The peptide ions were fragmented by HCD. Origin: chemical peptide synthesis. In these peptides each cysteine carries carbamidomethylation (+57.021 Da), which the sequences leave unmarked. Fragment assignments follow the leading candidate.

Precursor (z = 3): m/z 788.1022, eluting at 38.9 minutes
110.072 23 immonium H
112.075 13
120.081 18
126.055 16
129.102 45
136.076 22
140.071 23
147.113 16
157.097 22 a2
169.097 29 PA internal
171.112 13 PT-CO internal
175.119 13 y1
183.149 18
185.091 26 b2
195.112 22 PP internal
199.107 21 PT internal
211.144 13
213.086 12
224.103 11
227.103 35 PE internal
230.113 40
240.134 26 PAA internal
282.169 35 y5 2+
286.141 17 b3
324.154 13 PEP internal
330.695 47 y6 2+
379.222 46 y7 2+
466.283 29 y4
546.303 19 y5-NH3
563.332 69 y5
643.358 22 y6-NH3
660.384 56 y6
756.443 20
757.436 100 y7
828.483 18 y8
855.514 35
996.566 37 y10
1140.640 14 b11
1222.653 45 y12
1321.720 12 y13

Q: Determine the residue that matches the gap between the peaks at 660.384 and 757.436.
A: Delta = 97.052; match: proline (P) (residue mass 97.053).

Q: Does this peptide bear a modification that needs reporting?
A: No.

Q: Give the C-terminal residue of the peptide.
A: The residue is arginine (R).

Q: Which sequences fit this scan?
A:
#1 SPTPPPTLHLVPEPAAPPPPPPR (0.99)

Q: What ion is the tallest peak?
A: Ion y7 is the peak at m/z 757.436: the last 7 residues (PPPPPPR), charge 1+.

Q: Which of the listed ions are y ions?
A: y1, y4, y5, y6, y7, y8, y10, y12 and y13.

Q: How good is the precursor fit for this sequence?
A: theoretical_mz=788.1021; error=+0.1 ppm.

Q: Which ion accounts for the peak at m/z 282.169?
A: m/z 282.169 = y5 2+; the last 5 residues (PPPPR), charge 2+.